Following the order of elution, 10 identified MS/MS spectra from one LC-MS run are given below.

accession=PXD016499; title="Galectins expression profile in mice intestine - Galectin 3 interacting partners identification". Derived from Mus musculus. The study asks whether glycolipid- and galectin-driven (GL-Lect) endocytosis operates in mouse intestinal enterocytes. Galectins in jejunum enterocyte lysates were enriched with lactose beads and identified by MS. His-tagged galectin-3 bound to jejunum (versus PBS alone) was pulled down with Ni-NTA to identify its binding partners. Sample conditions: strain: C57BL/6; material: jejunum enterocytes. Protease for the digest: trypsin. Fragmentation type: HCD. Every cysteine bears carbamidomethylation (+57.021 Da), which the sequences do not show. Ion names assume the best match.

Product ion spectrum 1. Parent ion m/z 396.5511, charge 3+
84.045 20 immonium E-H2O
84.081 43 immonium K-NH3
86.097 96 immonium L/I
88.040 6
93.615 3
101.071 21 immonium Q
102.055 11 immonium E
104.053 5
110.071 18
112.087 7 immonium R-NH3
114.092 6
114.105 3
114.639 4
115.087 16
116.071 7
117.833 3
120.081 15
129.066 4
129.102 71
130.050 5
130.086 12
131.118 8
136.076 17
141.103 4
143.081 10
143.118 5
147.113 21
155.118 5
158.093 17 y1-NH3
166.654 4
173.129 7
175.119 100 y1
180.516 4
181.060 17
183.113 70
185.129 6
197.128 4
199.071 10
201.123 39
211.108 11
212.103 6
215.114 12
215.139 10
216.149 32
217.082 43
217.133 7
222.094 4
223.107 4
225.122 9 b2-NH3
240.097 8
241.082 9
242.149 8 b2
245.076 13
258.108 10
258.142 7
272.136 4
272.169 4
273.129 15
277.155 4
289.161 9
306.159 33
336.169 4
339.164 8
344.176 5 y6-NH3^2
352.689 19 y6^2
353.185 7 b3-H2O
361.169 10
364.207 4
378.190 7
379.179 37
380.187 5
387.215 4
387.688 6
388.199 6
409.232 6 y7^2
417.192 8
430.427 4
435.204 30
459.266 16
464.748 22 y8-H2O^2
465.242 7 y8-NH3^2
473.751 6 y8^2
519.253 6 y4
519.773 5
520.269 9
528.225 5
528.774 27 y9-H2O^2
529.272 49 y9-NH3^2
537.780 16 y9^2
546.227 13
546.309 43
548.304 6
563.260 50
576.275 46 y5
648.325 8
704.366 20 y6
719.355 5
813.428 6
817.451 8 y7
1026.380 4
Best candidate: IQELKGSQER (prob. 99%)
PTMs: none
Monoisotopic mass: 1186.6306 Da
Backbone bonds with an ion: 7 of 9
Protein's organism: Mus musculus
Precursor neutral mass: 1186.631 Da

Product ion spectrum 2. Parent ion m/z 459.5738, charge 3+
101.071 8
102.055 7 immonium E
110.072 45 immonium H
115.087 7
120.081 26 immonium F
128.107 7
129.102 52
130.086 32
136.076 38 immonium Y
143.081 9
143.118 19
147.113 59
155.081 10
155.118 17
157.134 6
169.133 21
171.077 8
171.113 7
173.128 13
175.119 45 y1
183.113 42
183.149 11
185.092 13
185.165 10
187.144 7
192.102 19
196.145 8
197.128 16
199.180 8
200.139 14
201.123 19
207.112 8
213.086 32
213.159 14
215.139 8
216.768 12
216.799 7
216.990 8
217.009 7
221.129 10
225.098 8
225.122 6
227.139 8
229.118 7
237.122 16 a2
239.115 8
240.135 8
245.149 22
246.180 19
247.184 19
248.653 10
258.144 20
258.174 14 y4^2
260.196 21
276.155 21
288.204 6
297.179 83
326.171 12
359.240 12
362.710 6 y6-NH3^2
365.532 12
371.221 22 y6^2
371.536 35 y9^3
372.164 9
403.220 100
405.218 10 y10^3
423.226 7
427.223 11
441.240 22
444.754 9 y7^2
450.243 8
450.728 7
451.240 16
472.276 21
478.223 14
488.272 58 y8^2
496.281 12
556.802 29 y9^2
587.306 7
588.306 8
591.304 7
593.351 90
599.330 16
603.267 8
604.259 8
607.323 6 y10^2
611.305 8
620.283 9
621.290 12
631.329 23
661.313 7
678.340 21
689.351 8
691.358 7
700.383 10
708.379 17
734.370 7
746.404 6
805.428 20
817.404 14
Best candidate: YTHSFPEALRR (prob. 99%)
PTMs: none
Monoisotopic mass: 1375.6997 Da
Backbone bonds with an ion: 7 of 10
Protein's organism: Mus musculus
Precursor neutral mass: 1375.700 Da
Likely interfering peptide: IPDPHALR [z=2] - y2 288.204, b3 326.171, y3 359.240, b4 423.226, y5 593.351, y6 708.379, y7 805.428

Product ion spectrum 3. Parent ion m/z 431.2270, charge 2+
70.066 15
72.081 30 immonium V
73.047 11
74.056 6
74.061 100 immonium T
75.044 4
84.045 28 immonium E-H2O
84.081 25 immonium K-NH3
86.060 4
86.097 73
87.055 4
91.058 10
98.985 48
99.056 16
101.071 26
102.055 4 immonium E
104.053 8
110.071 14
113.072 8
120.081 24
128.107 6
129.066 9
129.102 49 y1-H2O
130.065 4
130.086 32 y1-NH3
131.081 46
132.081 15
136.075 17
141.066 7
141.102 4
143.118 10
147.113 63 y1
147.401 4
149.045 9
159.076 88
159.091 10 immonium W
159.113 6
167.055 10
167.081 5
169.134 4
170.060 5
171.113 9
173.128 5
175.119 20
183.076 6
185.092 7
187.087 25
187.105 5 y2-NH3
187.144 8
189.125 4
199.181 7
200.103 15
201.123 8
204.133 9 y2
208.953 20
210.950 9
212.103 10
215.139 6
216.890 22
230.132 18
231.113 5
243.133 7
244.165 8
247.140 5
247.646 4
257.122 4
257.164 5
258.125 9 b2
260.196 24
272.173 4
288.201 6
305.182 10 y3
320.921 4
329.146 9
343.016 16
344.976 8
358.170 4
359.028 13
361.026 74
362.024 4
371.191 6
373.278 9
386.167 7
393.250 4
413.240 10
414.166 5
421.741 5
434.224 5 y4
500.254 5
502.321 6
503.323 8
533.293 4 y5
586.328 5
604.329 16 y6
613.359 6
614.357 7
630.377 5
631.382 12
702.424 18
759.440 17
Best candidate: AWAVETGK (prob. 90%)
PTMs: none
Monoisotopic mass: 860.4392 Da
Backbone bonds with an ion: 6 of 7
Precursor neutral mass: 860.439 Da

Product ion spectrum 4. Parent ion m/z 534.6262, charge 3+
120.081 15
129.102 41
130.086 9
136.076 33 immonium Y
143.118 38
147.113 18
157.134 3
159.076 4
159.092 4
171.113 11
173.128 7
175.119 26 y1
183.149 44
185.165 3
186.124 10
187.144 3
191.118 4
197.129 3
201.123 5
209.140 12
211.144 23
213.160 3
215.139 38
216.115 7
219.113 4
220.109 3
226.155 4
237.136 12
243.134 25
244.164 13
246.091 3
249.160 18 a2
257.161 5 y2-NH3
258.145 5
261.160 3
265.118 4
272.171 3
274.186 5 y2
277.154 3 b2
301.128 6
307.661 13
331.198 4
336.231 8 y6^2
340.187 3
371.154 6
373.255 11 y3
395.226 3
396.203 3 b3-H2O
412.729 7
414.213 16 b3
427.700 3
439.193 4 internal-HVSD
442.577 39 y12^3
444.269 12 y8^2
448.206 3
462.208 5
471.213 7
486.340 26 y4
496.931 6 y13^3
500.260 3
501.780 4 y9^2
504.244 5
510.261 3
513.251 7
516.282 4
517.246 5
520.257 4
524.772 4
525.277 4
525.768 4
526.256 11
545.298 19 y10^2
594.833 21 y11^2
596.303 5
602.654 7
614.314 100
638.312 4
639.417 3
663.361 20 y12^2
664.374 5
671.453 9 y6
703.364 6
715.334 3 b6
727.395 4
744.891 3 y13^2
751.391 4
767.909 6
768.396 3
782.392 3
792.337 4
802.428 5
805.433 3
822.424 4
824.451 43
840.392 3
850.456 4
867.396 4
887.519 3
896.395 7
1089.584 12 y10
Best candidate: LYHVSDSEGKLVVR (prob. 99%)
PTMs: none
Monoisotopic mass: 1600.8573 Da
Backbone bonds with an ion: 11 of 13
Protein's organism: Mus musculus
Precursor neutral mass: 1600.857 Da
Likely interfering peptide: IEPIPGESPK [z=2] - y1 147.113, b2 243.134, y2 244.164, y3 331.198, b3 340.187, y6 614.314, y7 727.395, y8 824.451

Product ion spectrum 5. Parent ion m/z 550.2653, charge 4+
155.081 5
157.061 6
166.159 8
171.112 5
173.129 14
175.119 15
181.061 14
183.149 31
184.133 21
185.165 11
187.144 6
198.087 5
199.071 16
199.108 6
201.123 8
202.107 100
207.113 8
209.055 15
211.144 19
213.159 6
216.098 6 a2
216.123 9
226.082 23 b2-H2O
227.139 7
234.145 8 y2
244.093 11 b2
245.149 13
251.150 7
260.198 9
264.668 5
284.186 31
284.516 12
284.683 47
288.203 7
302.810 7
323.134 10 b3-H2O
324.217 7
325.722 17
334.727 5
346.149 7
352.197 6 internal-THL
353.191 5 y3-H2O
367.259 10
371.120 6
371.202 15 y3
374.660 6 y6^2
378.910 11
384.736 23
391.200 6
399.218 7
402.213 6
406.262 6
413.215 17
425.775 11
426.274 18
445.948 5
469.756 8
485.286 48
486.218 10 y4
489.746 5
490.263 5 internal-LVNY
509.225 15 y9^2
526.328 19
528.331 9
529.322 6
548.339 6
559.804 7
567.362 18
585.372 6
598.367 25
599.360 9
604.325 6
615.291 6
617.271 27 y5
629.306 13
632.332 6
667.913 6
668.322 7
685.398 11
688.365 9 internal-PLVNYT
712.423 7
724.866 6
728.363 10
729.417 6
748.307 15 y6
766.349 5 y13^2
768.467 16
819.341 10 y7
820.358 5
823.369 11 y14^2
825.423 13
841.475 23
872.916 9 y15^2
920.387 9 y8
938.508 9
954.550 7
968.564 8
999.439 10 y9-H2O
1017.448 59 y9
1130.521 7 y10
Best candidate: ENPLVNYTHLPTAMMDHSK (prob. 99%)
PTMs: none
Monoisotopic mass: 2197.0296 Da
Backbone bonds with an ion: 13 of 18
Protein's organism: Mus musculus
Precursor neutral mass: 2197.032 Da

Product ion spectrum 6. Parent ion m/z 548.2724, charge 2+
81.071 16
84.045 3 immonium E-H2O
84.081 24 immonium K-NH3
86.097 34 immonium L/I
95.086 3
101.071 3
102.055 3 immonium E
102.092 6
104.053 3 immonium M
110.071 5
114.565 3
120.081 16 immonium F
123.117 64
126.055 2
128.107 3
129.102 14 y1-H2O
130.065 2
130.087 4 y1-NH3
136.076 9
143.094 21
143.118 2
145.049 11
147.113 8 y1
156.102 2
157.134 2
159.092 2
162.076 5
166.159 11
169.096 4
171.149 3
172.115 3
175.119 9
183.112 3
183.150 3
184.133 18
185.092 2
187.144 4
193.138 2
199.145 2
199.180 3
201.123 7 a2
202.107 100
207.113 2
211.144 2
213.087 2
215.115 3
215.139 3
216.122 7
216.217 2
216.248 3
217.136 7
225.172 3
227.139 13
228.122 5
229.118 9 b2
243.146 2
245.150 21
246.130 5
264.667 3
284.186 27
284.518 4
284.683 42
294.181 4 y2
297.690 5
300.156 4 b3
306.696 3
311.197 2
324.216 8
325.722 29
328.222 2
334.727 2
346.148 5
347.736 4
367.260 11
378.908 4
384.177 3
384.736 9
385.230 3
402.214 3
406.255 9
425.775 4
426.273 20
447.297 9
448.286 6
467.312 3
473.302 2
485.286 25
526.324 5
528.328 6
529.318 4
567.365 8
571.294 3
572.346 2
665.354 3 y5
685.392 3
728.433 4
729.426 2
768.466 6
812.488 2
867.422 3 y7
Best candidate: LDAMLEEFK (prob. 90%)
PTMs: none
Monoisotopic mass: 1094.5318 Da
Backbone bonds with an ion: 5 of 8
Precursor neutral mass: 1094.530 Da

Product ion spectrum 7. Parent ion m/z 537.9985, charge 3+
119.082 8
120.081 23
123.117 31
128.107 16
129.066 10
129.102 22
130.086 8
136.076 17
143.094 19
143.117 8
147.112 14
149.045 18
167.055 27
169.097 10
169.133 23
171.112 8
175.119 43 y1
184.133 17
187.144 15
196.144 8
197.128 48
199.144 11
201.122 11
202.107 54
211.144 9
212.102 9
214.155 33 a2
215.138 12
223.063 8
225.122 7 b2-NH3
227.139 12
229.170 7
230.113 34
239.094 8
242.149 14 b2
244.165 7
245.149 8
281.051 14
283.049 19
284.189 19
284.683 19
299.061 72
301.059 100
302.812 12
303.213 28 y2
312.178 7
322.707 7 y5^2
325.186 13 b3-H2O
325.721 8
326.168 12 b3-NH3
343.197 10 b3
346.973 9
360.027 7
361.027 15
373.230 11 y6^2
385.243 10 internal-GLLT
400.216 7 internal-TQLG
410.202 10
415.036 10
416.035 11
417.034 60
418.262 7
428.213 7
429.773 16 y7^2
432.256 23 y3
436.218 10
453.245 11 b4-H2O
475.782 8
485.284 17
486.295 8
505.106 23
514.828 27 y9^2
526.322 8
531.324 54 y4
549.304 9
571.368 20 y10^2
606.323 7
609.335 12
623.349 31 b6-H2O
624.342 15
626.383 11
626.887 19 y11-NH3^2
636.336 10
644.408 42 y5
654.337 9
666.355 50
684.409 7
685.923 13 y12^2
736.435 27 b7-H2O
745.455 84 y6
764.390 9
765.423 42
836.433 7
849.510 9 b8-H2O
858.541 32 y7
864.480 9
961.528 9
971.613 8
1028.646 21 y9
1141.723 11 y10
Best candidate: QLTQLGLLTLVEKR (prob. 99%)
PTMs: none
Monoisotopic mass: 1610.9719 Da
Backbone bonds with an ion: 11 of 13
Protein's organism: Mus musculus
Precursor neutral mass: 1610.974 Da

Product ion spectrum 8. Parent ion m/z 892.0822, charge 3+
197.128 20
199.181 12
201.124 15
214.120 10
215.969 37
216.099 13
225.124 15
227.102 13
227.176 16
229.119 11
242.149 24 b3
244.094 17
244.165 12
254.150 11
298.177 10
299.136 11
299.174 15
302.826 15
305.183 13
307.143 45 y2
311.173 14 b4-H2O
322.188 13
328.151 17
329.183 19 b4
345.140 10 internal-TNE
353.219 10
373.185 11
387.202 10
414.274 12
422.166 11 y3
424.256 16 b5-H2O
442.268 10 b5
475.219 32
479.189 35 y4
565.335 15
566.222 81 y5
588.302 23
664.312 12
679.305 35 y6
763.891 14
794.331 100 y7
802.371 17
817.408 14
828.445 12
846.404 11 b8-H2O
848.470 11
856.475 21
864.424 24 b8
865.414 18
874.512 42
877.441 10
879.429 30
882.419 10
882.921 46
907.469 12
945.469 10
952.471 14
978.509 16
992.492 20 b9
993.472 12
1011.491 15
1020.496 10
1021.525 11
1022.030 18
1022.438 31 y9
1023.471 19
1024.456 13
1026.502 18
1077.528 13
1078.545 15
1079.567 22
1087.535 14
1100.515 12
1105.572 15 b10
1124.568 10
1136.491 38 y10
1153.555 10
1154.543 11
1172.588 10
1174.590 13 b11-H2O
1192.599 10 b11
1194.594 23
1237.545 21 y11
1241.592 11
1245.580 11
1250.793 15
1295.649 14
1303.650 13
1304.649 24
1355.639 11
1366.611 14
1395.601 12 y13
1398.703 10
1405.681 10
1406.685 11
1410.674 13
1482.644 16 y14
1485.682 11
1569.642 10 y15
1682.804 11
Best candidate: GLASLFQM[Oxidation]QLSSGTTNEVDISGDCK (prob. 99%)
PTMs: oxidation on M8
Monoisotopic mass: 2673.2262 Da
Backbone bonds with an ion: 17 of 24
Protein's organism: Mus musculus
Precursor neutral mass: 2673.225 Da

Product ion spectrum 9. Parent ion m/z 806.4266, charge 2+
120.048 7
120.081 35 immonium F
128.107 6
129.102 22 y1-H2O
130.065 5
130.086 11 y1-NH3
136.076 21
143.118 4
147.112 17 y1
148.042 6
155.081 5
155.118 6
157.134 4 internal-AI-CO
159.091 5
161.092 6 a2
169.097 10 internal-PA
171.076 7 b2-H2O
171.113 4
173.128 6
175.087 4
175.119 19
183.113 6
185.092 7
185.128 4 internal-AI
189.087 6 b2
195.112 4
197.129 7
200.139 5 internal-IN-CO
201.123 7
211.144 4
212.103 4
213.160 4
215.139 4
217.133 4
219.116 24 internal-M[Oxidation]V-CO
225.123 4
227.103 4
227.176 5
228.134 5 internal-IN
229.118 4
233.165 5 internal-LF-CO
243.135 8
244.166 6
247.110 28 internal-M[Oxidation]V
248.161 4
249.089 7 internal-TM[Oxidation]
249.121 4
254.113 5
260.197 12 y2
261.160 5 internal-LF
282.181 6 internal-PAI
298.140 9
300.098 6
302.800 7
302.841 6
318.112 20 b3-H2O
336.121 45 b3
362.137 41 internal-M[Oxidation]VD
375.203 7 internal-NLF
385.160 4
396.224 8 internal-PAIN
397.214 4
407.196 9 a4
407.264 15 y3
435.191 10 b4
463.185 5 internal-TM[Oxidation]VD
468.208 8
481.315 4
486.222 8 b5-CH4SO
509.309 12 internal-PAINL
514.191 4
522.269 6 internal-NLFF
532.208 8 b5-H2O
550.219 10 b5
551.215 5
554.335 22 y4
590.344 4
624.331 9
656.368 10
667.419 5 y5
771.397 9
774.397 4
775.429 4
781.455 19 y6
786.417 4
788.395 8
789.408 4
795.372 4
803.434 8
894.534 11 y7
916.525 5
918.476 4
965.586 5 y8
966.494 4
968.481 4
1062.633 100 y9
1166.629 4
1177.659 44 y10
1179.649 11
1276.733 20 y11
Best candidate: STM[Oxidation]VDPAINLFFLK (prob. 99%)
PTMs: oxidation on M3
Monoisotopic mass: 1610.8378 Da
Backbone bonds with an ion: 12 of 13
Protein's organism: Mus musculus
Precursor neutral mass: 1610.839 Da

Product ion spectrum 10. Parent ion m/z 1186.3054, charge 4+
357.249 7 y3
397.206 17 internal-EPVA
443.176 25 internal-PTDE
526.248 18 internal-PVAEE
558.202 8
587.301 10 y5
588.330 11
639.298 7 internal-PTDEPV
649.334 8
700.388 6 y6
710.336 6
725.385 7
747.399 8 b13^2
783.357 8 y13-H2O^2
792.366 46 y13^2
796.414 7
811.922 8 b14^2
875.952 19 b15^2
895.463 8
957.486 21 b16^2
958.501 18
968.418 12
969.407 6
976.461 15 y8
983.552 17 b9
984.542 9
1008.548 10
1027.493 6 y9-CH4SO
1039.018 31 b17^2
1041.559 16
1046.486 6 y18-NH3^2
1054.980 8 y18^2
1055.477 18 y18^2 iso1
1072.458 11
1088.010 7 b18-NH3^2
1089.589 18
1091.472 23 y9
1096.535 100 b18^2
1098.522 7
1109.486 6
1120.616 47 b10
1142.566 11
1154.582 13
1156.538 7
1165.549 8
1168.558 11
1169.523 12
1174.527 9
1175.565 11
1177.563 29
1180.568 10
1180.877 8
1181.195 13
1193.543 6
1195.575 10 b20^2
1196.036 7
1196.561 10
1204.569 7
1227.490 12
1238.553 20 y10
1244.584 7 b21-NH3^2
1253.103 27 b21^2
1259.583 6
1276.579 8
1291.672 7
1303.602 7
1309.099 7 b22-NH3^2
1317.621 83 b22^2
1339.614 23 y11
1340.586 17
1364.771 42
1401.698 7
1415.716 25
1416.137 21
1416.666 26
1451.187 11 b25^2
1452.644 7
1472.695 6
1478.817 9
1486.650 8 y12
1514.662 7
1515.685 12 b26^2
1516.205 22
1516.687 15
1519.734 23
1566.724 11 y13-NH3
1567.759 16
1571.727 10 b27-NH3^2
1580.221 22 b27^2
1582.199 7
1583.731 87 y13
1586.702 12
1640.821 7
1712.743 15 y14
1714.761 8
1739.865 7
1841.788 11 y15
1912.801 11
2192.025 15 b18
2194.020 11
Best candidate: RITVEEALAHPYLEQYYDPTDEPVAEEPFTFDM[Oxidation]ELDDLPK (prob. 98%)
PTMs: oxidation on M33
Monoisotopic mass: 4741.1946 Da
Backbone bonds with an ion: 22 of 39
Protein's organism: Mus musculus
Precursor neutral mass: 4741.192 Da